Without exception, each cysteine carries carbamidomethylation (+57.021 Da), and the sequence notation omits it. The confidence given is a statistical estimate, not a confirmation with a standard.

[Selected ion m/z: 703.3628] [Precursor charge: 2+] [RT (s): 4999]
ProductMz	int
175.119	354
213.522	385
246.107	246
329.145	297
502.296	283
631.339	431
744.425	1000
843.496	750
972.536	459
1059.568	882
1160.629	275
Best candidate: SGTTSEVLELVDR, probability 0.99
Chemical formula: C58H100N16O24
Calculated monoisotopic mass: 1404.7096 Da
Precursor mass error: +1.0 ppm
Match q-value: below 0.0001
Interpreted peaks: {"744.425": "y6", "1059.568": "y9", "843.496": "y7", "972.536": "y8", "631.339": "y5", "175.119": "y1", "329.145": "b4-H2O", "502.296": "y4", "1160.629": "y10", "246.107": "b3"}

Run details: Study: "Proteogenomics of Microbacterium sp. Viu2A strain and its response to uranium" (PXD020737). The sample was obtained from Microbacterium sp. Peptides were generated by digestion with trypsin. The spectra were recorded on Q Exactive HF.